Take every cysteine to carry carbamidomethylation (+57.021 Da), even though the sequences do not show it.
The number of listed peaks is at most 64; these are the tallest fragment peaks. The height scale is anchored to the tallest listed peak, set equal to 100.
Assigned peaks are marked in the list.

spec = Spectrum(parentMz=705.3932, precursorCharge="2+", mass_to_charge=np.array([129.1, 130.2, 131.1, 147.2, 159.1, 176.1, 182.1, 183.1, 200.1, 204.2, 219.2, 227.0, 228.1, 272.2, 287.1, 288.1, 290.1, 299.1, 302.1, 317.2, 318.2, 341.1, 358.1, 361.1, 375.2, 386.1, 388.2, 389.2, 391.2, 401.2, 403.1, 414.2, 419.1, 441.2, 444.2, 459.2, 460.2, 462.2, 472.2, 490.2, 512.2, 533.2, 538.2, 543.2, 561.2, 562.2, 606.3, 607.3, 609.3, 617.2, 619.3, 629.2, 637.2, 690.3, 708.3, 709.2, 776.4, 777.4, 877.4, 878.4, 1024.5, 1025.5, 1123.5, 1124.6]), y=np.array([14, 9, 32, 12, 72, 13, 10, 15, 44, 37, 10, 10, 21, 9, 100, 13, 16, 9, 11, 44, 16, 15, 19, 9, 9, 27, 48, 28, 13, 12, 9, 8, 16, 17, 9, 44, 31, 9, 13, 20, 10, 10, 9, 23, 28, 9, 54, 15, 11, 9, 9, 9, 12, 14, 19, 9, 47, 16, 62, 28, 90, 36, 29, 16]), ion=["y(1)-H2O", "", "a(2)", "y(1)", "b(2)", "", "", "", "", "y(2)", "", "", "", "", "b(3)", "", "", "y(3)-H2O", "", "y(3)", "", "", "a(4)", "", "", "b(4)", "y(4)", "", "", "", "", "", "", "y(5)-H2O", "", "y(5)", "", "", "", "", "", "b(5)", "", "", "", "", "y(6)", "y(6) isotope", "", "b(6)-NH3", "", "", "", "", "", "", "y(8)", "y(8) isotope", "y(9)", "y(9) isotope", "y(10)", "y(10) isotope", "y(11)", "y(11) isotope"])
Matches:
1. SAQVFTAVFAALGK: secure
Mass error: +0.3 ppm | Matched intensity: 61% | From protein: Dihydropteroate synthase (Tery_0697, Q118E2)

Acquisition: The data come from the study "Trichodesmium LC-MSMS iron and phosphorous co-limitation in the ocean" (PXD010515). Organism(s): Trichodesmium erythraeum IMS101. Sample conditions: strain: IMS101. The sample was digested using trypsin. MS/MS acquired on Orbitrap Fusion. Low-resolution MS/MS; allow 0.5 m/z on fragment masses.